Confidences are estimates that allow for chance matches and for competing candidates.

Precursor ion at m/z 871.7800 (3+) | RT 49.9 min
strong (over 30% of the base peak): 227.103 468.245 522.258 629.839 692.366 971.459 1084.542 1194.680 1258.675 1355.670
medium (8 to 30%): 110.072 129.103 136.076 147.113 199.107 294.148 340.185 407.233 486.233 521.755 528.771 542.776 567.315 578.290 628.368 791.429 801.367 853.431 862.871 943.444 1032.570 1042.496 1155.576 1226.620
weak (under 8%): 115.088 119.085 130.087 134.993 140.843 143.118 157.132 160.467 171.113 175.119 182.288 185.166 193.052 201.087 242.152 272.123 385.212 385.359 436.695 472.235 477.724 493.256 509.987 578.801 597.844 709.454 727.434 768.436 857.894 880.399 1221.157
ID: ISHQGDYAVLAAEPELQVGIDIM(ox)K
P(correct): 99%
Other possibilities: none close
Chemical formula: C115H185N29O38S
Calculated mass: 2612.3156 Da
Matched intensity: 81%
Backbone bonds with an ion: 13 of 23
Taxon: Homo sapiens
Neutral mass: 2612.318 Da
Order taken from the database: I1-A8, P14-E15, L16-Q17, G19-I20
Fragment matches: H immonium = 110.07, y1-18 = 129.10, y1-17 = 130.09, Y immonium = 136.08, internal AV-28 = 143.12, y1 = 147.11, internal AV = 171.11, internal EP-28 = 199.11, internal AE = 201.09, internal EP = 227.10, internal LQ = 242.15, internal AAE = 272.12, y2 = 294.15, internal PEL = 340.19, y3 = 407.23, b8^2+ = 436.70, internal PELQ = 468.25, b9-17^2+ = 477.72, b9^2+ = 486.23, y4 = 522.26, b10^2+ = 542.78, internal PELQV = 567.32, b11^2+ = 578.29, y11-64^2+ = 597.84, y6-64 = 628.37, y11^2+ = 629.84, y6 = 692.37, y7-64 = 727.43, y7 = 791.43, b9 = 971.46, y9 = 1032.57, b10 = 1084.54, b11 = 1155.58, y11-64 = 1194.68, b12 = 1226.62, y11 = 1258.68, b13 = 1355.67

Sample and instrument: The sample was prepared from Homo sapiens. Precursor fragmentation: HCD.